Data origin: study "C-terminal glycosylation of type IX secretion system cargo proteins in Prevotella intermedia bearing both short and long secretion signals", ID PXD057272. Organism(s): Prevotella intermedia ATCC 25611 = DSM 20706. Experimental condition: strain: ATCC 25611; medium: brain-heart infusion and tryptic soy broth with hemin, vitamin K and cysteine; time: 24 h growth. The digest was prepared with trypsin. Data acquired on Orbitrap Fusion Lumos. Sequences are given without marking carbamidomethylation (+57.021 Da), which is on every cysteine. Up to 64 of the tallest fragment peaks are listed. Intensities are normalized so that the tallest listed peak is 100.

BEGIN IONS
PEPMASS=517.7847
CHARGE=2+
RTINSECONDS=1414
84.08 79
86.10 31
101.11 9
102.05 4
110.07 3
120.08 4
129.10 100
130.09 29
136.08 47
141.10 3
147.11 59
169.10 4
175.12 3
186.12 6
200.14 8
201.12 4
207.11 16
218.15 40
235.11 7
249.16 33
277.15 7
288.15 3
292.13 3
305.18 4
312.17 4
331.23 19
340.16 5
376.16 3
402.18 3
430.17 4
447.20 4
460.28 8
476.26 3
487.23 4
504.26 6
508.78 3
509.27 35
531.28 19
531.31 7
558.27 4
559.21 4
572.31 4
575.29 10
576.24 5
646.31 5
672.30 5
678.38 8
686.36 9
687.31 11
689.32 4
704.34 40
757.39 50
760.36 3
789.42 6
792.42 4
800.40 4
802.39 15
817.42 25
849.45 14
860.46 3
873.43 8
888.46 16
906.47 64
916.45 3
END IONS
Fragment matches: y1 +K = 147.11; y2 +A = 218.15; y3 +L = 331.23; y4 +E = 460.28; y5 +A = 531.31; y6 +F = 678.38; y7 +N = 792.42; y8 +G = 849.45; y9 +G = 906.47; b2 +KG = 186.12; b5 +GNF = 504.26; b6 +A = 575.29; b6++ = 288.15; b7 +E = 704.34; b8 +L = 817.42; b9 +A = 888.46; y1-H2O = 129.10; y1-NH3 = 130.09; y2-H2O = 200.14; y2-NH3 = 201.12; b2-NH3 = 169.10; b4-NH3 = 340.16; b5-NH3 = 487.23; b6-NH3 = 558.27; b7-NH3 = 687.31; b8-NH3 = 800.40; a1 = 101.11; a5 = 476.26; a8 = 789.42; a9 = 860.46; precursor-H2O++ = 508.78; precursor-NH3++ = 509.27; internal-GGNF = 376.16; imm(K-NH3) = 84.08; imm(L/I) = 86.10; imm(E) = 102.05; imm(F) = 120.08
Match: KGGNFAELAK
Conf.: confident, 99%
Chemical formula: C46H75N13O14 | Theoretical neutral mass: 1033.5556 Da | Matched intensity: 71% | Backbone bonds with an ion: 9 of 9 | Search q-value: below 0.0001
Another precursor seems to contribute: YAGVDPETGK (2+), giving b2 = 235.11; b3 = 292.13; y3 = 305.18; y5 = 531.28; y6 = 646.31; y8 = 802.39; y9 = 873.43